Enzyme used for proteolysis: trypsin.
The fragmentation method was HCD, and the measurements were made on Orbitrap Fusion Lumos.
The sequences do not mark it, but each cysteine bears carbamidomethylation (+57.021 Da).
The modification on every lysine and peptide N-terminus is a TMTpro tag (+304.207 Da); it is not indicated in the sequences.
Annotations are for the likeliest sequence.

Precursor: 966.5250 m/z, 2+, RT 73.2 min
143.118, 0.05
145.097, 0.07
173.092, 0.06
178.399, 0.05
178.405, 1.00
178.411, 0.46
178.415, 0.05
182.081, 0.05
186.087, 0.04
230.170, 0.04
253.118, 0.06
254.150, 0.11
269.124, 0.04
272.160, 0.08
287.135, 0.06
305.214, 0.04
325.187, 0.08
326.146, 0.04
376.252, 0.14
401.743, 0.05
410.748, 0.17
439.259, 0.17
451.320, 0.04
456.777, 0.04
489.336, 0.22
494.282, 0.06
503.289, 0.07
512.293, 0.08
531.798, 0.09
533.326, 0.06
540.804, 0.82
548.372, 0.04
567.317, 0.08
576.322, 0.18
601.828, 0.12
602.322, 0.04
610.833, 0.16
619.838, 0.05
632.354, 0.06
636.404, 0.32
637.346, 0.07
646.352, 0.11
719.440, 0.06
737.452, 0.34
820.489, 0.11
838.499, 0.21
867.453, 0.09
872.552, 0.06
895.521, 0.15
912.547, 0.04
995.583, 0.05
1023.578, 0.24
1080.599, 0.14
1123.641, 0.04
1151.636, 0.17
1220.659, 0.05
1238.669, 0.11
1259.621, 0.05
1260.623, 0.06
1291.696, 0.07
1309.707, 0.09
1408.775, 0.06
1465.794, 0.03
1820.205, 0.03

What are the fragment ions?
182.081 y1; 253.118 y2; 254.150 internal-GLT-H2O; 269.124 internal-TGQ-H2O; 272.160 internal-GLT; 287.135 internal-TGQ; 305.214 whole tag; 376.252 b1; 489.336 b2; 636.404 b3; 719.440 b4-H2O; 737.452 b4; 820.489 b5-H2O; 838.499 b5; 895.521 b6; 995.583 a7; 1023.578 b7; 1080.599 b8; 1123.641 a9; 1151.636 b9; 1220.659 b10-H2O; 1238.669 b10; 1291.696 b11-H2O; 1309.707 b11; 1408.775 b12; 1465.794 b13

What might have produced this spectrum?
{"AIFTTGQGASAVGLTAY": "99%"}

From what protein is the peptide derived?
DNA replication licensing factor MCM2 (MCM2, P49736), residues 543 to 559.